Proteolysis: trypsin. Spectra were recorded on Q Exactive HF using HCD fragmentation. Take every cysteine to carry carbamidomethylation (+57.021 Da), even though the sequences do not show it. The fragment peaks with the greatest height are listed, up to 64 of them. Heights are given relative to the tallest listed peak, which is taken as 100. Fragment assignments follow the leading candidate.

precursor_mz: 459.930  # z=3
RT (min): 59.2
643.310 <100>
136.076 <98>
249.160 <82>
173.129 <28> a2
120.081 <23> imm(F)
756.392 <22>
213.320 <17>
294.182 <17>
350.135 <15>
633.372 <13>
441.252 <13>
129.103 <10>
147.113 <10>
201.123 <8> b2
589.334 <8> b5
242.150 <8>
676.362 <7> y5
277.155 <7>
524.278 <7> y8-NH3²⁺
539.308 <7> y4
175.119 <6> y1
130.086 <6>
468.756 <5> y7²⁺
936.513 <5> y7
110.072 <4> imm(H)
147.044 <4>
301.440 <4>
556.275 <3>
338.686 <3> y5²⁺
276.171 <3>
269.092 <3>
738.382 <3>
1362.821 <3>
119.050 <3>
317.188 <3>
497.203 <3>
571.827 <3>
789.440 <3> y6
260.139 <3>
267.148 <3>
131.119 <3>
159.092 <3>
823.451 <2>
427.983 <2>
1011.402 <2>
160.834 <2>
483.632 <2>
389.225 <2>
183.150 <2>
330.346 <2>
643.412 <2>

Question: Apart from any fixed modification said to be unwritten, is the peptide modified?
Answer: No, none to report.

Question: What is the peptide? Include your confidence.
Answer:
#1 SLLQFIHQVHR (prob. 99%)

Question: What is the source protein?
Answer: Carboxypeptidase D isoform X1 (cpda, A0ACD6B5H7), residues 756 to 766.

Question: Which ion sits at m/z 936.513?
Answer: Identity of m/z 936.513: y7 - the last 7 residues (FIHQVHR), charge 1+.

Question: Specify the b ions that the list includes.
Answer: b2 and b5.

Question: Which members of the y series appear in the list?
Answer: y1, y4, y5, y6 and y7.